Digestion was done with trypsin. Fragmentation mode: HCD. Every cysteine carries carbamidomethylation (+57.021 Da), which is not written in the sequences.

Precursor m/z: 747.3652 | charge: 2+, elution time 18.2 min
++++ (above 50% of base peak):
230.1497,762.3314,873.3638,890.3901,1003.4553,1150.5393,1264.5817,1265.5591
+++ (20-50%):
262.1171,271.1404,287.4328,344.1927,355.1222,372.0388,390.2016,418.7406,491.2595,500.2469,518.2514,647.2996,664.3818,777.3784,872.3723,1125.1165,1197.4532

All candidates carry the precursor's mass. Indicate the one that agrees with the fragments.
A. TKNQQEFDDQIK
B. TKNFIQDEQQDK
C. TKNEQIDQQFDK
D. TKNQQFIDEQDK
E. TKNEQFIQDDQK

B fits best. How many b and y ions does each candidate match? 4 for A, 11 for B, 4 for C, 5 for D and 5 for E.

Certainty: 99%
Marked peaks:
- 230.1497: b2+
- 262.1171: NF internal
- 344.1927: b3+
- 390.2016: y3+
- 491.2595: b4+
- 500.2469: y4-H2O+
- 518.2514: y4+
- 647.2996: y5+
- 762.3314: y6+
- 872.3723: y7-H2O+
- 873.3638: y7-NH3+
- 890.3901: y7+
- 1003.4553: y8+
- 1150.5393: y9+
- 1264.5817: y10+